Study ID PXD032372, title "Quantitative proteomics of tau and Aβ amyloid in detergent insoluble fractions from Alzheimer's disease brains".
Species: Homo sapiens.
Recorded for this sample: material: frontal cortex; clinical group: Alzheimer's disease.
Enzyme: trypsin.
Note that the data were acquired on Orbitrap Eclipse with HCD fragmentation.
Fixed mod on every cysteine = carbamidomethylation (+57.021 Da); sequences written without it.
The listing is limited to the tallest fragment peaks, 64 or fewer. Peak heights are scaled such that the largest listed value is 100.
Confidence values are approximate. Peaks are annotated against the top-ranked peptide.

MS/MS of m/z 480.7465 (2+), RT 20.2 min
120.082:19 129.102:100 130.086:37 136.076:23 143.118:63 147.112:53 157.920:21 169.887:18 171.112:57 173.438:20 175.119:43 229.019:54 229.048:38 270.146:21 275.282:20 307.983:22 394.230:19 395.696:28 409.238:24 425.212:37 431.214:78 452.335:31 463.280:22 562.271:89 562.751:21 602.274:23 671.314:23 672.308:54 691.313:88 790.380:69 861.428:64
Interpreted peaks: 136.076 imm. Y; 143.118 a2; 171.112 b2; 175.119 y1; 395.696 y6^2; 425.212 y3; 431.214 y7^2; 562.271 y4; 691.313 y5; 790.380 y6; 861.428 y7
Top hit: VAVEHSYR 99%
Precursor error: -4.2 ppm | Matched intensity: 50% | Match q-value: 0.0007 | Protein match: Zinc finger protein 574 (ZNF574, Q6ZN55) | Neutral mass: 959.478 Da | Stretches of unproven order: S6-Y7